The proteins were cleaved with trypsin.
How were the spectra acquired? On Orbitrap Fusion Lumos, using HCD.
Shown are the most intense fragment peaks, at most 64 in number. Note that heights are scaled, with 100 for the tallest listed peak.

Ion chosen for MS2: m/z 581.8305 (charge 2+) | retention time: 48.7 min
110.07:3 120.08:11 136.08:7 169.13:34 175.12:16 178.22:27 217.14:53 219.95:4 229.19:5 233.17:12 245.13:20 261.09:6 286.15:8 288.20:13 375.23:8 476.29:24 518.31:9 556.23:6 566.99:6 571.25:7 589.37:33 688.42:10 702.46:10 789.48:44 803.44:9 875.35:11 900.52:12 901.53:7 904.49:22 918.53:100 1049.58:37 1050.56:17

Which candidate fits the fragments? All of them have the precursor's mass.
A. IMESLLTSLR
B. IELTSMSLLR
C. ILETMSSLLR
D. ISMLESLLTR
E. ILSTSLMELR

Candidate A. Matched b and y ions stand at 10 for A, 3 for B, 3 for C, 3 for D and 3 for E.

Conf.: almost certain
Peak assignments: y1+ 175.12; y2+ 288.20; y3+ 375.23; y4+ 476.29; y5+ 589.37; y6+ 702.46; y7+ 789.48; y8+ 918.53; y9+ 1049.58; b2+ 245.13; y8-H2O+ 900.52; a2+ 217.14; int(ME) 261.09